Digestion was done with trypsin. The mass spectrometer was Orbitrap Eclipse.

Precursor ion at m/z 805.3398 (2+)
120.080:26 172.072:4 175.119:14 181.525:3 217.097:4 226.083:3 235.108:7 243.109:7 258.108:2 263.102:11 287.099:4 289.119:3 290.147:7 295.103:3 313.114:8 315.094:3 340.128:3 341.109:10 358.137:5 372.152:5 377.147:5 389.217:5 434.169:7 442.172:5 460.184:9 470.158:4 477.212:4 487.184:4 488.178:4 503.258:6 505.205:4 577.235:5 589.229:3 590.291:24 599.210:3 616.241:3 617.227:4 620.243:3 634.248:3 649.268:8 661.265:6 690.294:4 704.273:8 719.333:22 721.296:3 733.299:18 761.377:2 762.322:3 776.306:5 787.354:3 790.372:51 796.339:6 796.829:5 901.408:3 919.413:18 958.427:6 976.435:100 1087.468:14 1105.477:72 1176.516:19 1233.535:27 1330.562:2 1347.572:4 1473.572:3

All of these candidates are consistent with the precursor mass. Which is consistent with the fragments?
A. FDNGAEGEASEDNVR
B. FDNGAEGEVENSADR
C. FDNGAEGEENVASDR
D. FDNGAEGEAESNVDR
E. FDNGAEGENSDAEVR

Final answer: D, FDNGAEGEAESNVDR.

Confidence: very strong, 99%
Annotation: 120.08 = immonium F | 172.07 = internal NG | 175.12 = y1+ | 235.11 = a2+ | 243.11 = internal NGA | 258.11 = internal GAE | 263.10 = b2+ | 287.10 = internal DNG | 290.15 = y2+ | 358.14 = internal DNGA | 372.15 = internal NGAE | 377.15 = b3+ | 389.22 = y3+ | 434.17 = b4+ | 477.21 = a5+ | 488.18 = b5-NH3+ | 503.26 = y4+ | 505.21 = b5+ | 590.29 = y5+ | 616.24 = b6-H2O+ | 617.23 = b6-NH3+ | 634.25 = b6+ | 719.33 = y6+ | 790.37 = y7+ | 796.34 = precursor-H2O++ | 796.83 = precursor-NH3++ | 901.41 = y8-H2O+ | 919.41 = y8+ | 958.43 = y9-H2O+ | 976.44 = y9+ | 1087.47 = y10-H2O+ | 1105.48 = y10+ | 1176.52 = y11+ | 1233.54 = y12+ | 1330.56 = y13-NH3+ | 1347.57 = y13+